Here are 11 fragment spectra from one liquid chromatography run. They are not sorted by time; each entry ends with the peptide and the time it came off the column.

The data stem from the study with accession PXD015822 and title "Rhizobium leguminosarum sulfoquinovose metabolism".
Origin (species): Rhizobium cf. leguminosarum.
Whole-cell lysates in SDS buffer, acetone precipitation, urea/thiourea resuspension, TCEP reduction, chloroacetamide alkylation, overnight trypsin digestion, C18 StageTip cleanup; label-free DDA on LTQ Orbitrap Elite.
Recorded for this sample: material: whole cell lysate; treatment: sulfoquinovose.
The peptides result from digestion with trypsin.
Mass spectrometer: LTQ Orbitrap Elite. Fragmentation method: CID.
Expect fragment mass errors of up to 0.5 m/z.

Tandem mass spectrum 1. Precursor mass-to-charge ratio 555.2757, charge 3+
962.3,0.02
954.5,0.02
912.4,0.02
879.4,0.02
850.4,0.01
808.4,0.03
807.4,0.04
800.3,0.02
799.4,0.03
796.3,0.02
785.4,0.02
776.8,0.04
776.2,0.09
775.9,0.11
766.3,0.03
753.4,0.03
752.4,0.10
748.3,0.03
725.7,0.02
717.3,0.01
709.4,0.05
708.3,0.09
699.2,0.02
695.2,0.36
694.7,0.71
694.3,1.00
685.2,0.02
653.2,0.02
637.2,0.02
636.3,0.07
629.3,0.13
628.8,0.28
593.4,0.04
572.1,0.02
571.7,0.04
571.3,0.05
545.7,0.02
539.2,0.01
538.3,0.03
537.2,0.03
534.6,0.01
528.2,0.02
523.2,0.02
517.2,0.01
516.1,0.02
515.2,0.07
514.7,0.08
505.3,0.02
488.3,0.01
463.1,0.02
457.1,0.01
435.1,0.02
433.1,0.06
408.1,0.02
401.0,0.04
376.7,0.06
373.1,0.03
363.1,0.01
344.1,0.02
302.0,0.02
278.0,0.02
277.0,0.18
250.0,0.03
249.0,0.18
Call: LYMDLYIPDHVER (high)
Explained peaks: 249.0 a2 | 277.0 b2 | 376.7 y6(2+) | 514.7 y8(2+) | 523.2 b4 | 571.3 y9(2+) | 628.8 y10(2+) | 636.3 b5 | 694.3 y11(2+) | 752.4 y6 | 753.4 y6 iso1 | 775.9 y12(2+) | 799.4 b6 | 912.4 b7
Eluted at 72.4 min

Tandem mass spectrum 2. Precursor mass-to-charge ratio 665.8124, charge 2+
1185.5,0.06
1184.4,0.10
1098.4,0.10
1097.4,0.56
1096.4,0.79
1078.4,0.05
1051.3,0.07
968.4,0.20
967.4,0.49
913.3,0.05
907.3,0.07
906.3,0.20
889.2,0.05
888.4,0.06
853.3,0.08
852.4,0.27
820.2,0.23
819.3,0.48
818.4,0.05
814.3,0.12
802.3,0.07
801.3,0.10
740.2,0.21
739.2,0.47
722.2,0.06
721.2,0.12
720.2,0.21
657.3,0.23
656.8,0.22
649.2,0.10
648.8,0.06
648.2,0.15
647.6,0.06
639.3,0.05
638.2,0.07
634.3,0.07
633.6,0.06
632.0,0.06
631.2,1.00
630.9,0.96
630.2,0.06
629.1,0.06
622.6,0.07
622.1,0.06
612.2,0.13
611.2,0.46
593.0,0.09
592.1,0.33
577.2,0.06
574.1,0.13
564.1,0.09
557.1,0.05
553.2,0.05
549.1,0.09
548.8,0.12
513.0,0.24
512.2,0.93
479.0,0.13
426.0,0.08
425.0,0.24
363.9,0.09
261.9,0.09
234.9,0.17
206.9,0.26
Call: SFEDLQVSYDK (high)
Explained peaks: 206.9 a2 | 234.9 b2 | 261.9 y2 | 363.9 b3 | 425.0 y3 | 426.0 y3 iso1 | 479.0 b4 | 512.2 y4 | 513.0 y4 iso1 | 548.8 y9(2+) | 564.1 a5 | 574.1 b5-H2O | 592.1 b5 | 593.0 b5 iso1 | 611.2 y5 | 612.2 y5 iso1 | 622.1 y10(2+) | 656.8 p-H2O(2+) | 720.2 b6 | 739.2 y6 | 740.2 y6 iso1 | 801.3 b7-H2O | 819.3 b7 | 820.2 b7 iso1 | 852.4 y7 | 853.3 y7 iso1 | 888.4 b8-H2O | 906.3 b8 | 907.3 b8 iso1 | 967.4 y8 | 968.4 y8 iso1 | 1051.3 b9-H2O | 1078.4 y9-H2O | 1096.4 y9 | 1097.4 y9 iso1 | 1184.4 b10 | 1185.5 b10 iso1
Eluted at 53.8 min

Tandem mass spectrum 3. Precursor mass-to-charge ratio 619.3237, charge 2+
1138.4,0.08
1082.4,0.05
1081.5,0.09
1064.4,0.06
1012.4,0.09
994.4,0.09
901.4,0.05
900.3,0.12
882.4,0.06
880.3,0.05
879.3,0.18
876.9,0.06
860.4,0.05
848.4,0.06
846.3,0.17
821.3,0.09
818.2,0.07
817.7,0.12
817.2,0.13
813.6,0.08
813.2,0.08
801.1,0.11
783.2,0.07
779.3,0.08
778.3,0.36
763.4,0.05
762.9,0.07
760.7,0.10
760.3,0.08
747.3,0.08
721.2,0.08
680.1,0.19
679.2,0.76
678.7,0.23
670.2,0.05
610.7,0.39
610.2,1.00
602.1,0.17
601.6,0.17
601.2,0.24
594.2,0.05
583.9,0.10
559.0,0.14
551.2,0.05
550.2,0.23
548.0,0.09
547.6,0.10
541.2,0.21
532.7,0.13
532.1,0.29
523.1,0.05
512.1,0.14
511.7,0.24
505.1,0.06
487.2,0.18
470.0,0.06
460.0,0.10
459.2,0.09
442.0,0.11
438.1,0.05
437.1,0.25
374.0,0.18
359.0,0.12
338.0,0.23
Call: VGSDTVEIVYR (high)
Explained peaks: 338.0 y2 | 359.0 b4 | 437.1 y3 | 438.1 y3 iso1 | 442.0 b5-H2O | 460.0 b5 | 532.1 y4-H2O or y9-H2O(2+) | 541.2 y9(2+) or b6-H2O | 550.2 y4 | 551.2 y4 iso1 | 559.0 b6 | 610.2 p-H2O(2+) | 670.2 b7-H2O | 679.2 y5 | 680.1 y5 iso1 | 760.3 y6-H2O | 778.3 y6 | 779.3 y6 iso1 | 783.2 b8-H2O | 801.1 b8 | 879.3 y7 | 880.3 y7 iso1 | 882.4 b9-H2O | 900.3 b9 | 901.4 b9 iso1 | 994.4 y8 | 1064.4 y9-NH3 | 1081.5 y9 | 1082.4 y9 iso1 | 1138.4 y10
Eluted at 47.0 min

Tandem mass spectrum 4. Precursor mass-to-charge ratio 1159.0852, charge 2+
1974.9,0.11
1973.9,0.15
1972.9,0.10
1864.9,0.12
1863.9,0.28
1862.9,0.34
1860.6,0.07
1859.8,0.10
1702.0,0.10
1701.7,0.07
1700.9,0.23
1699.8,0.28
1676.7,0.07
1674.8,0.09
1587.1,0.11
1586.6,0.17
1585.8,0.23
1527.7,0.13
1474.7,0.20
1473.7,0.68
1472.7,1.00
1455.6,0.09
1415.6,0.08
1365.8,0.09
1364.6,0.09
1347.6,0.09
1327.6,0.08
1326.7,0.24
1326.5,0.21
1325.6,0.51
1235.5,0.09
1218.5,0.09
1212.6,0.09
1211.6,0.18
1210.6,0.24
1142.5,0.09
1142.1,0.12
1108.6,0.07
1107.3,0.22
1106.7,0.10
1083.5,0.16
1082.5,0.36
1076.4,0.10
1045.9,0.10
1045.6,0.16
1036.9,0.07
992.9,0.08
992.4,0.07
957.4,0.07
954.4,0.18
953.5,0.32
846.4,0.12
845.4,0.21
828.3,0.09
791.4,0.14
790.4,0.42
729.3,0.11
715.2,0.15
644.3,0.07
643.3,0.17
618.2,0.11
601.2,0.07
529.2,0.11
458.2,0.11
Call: VQAGVYNIFDQEYFNALAVR (high)
Explained peaks: 458.2 y4 | 529.2 y5 | 601.2 b6-NH3 | 618.2 b6 | 643.3 y6 | 644.3 y6 iso1 | 715.2 b7-NH3 | 790.4 y7 | 791.4 y7 iso1 | 828.3 b8-NH3 | 845.4 b8 | 846.4 b8 iso1 | 953.5 y8 | 954.4 y8 iso1 | 992.4 b9 | 1045.6 y18(2+) | 1082.5 y9 | 1083.5 y9 iso1 | 1210.6 y10 | 1211.6 y10 iso1 | 1218.5 b11-NH3 | 1235.5 b11 | 1325.6 y11 | 1326.5 y11 iso1 | 1347.6 b12-NH3 | 1364.6 b12 | 1365.8 b12 iso1 | 1455.6 y12-NH3 | 1472.7 y12 | 1473.7 y12 iso1 | 1527.7 b13 | 1585.8 y13 | 1586.6 y13 iso1 | 1674.8 b14 | 1699.8 y14 | 1700.9 y14 iso1 | 1859.8 b16 | 1860.6 b16 iso1 | 1862.9 y15 | 1863.9 y15 iso1 | 1972.9 b17 | 1973.9 b17 iso1
Eluted at 106.0 min

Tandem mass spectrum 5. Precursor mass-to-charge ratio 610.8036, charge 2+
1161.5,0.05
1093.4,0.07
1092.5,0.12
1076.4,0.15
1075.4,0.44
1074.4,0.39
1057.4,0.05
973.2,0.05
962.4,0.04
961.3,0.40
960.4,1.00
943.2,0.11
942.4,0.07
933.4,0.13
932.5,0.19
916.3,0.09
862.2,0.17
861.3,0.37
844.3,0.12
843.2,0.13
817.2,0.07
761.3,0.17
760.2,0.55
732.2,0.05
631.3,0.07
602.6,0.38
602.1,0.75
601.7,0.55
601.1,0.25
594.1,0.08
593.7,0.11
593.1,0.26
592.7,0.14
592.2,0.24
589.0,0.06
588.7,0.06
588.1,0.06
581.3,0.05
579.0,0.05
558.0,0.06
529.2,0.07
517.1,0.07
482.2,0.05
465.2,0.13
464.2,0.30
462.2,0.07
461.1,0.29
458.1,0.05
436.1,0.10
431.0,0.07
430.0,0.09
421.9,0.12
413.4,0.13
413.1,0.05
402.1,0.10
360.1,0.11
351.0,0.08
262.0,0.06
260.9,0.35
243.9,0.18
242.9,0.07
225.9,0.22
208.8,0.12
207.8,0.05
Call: RSWSNETVNK (high)
Explained peaks: 225.9 b2-H2O | 243.9 b2 or y2-NH3 | 260.9 y2 | 360.1 y3 | 402.1 a3 | 413.1 b3-NH3 | 430.0 b3 | 461.1 y4 | 462.2 y4 iso1 | 517.1 b4 | 602.1 p-H2O(2+) | 631.3 b5 | 732.2 a6 | 760.2 b6 | 761.3 b6 iso1 | 843.2 b7-H2O | 861.3 b7 | 862.2 b7 iso1 | 942.4 b8-H2O | 943.2 b8-NH3 | 960.4 b8 | 961.3 b8 iso1 | 1057.4 b9-NH3 | 1074.4 b9
Eluted at 19.0 min

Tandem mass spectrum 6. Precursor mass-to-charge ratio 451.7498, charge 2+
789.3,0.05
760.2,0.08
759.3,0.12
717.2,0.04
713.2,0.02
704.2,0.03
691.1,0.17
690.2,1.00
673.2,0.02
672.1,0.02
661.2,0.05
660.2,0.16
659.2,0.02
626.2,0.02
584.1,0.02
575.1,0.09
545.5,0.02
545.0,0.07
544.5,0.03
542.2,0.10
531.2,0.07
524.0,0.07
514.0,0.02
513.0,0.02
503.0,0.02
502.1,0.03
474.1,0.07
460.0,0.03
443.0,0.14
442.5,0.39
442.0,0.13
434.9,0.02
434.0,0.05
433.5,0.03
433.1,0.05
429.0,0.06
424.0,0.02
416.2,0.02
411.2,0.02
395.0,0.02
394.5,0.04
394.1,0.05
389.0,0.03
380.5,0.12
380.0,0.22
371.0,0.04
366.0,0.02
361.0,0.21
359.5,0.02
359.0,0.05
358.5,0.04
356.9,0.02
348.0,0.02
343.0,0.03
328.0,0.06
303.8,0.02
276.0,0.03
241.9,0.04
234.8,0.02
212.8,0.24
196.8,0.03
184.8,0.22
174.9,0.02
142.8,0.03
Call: IVDTIGER (high)
Explained peaks: 174.9 y1 | 184.8 a2 | 212.8 b2 | 328.0 b3 | 343.0 y3-H2O | 361.0 y3 | 429.0 b4 | 442.5 p-H2O(2+) | 474.1 y4 | 524.0 b5-H2O | 542.2 b5 | 575.1 y5 | 672.1 y6-H2O | 690.2 y6 | 691.1 y6 iso1 | 789.3 y7
Eluted at 26.2 min

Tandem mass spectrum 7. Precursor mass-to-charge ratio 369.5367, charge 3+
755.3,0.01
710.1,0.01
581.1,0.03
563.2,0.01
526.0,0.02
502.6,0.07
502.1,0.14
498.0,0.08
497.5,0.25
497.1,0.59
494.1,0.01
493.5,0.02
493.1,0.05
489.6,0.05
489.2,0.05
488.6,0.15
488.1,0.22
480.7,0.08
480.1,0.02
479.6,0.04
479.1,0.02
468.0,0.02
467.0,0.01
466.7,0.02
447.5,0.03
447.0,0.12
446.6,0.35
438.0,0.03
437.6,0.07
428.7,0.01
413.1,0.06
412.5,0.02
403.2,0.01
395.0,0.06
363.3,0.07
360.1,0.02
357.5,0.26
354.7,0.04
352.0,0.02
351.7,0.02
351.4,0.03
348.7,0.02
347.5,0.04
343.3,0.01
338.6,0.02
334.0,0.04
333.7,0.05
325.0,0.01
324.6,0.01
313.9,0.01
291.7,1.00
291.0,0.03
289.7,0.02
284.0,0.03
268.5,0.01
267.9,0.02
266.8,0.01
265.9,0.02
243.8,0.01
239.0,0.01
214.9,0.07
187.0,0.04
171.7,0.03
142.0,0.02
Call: ITHQTLEHK (high)
Explained peaks: 187.0 a2 | 214.9 b2 | 284.0 y2 | 413.1 y3 | 446.6 y7(2+) | 480.7 b8(2+) | 488.1 y8-H2O(2+) | 497.1 y8(2+) | 581.1 b5
Eluted at 16.0 min

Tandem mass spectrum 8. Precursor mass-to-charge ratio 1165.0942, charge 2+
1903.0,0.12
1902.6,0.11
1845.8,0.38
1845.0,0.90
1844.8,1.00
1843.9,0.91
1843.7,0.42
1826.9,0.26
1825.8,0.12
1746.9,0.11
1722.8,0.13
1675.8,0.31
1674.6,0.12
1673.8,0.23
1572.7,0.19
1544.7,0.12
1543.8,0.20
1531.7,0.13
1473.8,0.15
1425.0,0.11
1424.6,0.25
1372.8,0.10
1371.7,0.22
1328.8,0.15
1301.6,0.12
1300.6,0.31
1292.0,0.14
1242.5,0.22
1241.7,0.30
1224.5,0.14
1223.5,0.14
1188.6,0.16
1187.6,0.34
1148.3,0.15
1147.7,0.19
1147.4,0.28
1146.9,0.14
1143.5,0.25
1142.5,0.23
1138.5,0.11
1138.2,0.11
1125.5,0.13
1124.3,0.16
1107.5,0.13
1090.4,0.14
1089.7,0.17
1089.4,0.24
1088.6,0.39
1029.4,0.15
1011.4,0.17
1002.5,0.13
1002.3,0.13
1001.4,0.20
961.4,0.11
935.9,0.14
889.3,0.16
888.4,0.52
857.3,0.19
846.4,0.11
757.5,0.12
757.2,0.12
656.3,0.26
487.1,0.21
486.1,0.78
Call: DGPSAGVAMATAIVSIMTGIPVDR (high)
Explained peaks: 486.1 y4 | 487.1 y4 iso1 | 656.3 y6 | 757.2 y7 | 857.3 b10 | 888.4 y8 | 889.3 y8 iso1 | 1001.4 y9 | 1002.3 y9 iso1 | 1011.4 b12-H2O | 1029.4 b12 | 1088.6 y10 | 1089.4 y10 iso1 | 1107.5 y23(2+) | 1142.5 b13 | 1187.6 y11 | 1188.6 y11 iso1 | 1223.5 b14-H2O | 1241.7 b14 | 1242.5 b14 iso1 | 1300.6 y12 | 1301.6 y12 iso1 | 1371.7 y13 | 1372.8 y13 iso1 | 1543.8 y15 | 1544.7 y15 iso1 | 1572.7 b17 | 1673.8 b18 | 1674.6 b18 iso1 | 1825.8 b20-H2O | 1826.9 y18-H2O | 1843.9 b20
Eluted at 119.8 min

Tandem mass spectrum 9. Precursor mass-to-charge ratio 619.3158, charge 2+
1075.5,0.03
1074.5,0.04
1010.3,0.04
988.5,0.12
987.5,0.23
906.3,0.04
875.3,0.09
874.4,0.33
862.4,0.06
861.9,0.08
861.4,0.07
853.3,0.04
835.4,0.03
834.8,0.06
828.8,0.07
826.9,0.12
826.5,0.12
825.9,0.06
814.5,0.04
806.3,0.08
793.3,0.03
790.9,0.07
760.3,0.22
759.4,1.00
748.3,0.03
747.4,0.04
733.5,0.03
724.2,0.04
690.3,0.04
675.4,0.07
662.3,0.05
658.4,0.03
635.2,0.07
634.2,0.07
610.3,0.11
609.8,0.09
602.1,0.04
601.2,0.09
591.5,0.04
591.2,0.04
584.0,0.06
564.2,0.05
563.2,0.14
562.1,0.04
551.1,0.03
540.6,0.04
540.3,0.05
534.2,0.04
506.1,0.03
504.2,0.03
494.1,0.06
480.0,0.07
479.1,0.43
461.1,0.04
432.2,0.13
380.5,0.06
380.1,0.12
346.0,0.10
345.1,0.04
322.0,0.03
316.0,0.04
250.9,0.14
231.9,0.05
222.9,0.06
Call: YSLDPVMSIGR (high)
Explained peaks: 231.9 y2 | 250.9 b2 | 345.1 y3 | 346.0 b3-H2O | 380.1 y7(2+) | 432.2 y4 | 461.1 b4-H2O | 479.1 b4 | 480.0 b4 iso1 | 494.1 y9(2+) | 563.2 y5 | 564.2 y5 iso1 | 610.3 p-H2O(2+) | 662.3 y6 | 675.4 b6 | 759.4 y7 | 760.3 y7 iso1 | 806.3 b7 | 874.4 y8 | 987.5 y9 | 988.5 y9 iso1 | 1074.5 y10 | 1075.5 y10 iso1
Eluted at 69.2 min

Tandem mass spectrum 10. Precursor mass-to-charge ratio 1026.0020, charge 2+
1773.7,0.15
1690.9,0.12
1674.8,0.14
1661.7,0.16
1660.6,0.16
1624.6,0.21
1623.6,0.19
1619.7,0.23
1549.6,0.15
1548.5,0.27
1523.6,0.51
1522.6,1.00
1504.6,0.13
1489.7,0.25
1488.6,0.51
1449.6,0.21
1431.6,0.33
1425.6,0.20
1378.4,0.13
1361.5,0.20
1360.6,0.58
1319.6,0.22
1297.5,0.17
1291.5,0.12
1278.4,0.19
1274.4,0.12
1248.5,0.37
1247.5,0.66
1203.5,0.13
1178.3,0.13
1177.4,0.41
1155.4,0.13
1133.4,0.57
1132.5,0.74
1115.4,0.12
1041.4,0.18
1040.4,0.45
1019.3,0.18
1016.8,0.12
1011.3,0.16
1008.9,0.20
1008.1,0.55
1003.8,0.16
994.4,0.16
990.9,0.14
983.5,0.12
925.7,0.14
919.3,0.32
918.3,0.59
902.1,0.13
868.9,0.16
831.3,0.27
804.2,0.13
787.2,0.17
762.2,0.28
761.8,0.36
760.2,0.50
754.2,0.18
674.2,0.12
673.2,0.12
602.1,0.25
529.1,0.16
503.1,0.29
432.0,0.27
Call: YVNDAGALDLTSASAVAAADR (high)
Explained peaks: 432.0 y4 | 503.1 y5 | 602.1 b6-H2O or y6 | 673.2 y7 | 674.2 b7-NH3 | 760.2 y8 | 787.2 b8-NH3 | 804.2 b8 | 831.3 y9 | 902.1 b9-NH3 | 918.3 y10 | 1016.8 p-H2O(2+) | 1019.3 y11 | 1115.4 b11-H2O or y12-NH3 | 1132.5 y12 | 1203.5 b12-NH3 | 1247.5 y13 | 1248.5 y13 iso1 | 1274.4 b13-NH3 | 1291.5 b13 | 1360.6 y14 | 1361.5 y14 iso1 | 1378.4 b14 | 1431.6 y15 | 1449.6 b15 | 1488.6 y16 | 1489.7 y16 iso1 | 1548.5 b16 | 1549.6 b16 iso1 | 1619.7 b17 | 1674.8 y18
Eluted at 71.7 min

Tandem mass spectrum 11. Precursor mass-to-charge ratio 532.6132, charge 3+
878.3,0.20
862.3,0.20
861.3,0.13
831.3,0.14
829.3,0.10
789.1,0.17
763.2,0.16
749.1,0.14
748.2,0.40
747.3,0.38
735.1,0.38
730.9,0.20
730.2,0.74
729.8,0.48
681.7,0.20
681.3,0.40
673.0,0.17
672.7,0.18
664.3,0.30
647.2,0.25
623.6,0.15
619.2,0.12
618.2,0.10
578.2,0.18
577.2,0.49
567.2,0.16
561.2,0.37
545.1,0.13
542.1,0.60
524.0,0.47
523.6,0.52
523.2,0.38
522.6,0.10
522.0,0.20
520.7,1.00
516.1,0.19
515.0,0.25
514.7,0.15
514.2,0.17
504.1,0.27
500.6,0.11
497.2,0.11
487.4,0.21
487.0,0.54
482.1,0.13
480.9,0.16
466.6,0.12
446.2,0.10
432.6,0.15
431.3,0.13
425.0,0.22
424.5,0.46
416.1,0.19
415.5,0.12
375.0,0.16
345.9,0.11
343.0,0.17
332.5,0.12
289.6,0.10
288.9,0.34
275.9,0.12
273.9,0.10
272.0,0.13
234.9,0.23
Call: HPDIVADLASPHAPR (high)
Explained peaks: 234.9 b2 | 272.0 y2 | 343.0 y3 | 375.0 b7(2+) | 424.5 y8(2+) | 431.3 b8(2+) | 466.6 b9(2+) | 487.0 y14(3+) | 567.2 y11(2+) | 577.2 y5 | 578.2 y5 iso1 | 623.6 y12(2+) | 647.2 y6-NH3 | 664.3 y6 | 681.3 y13(2+) | 729.8 y14(2+) | 735.1 y7 | 748.2 b7 | 749.1 b7 iso1 | 861.3 b8
Eluted at 40.6 min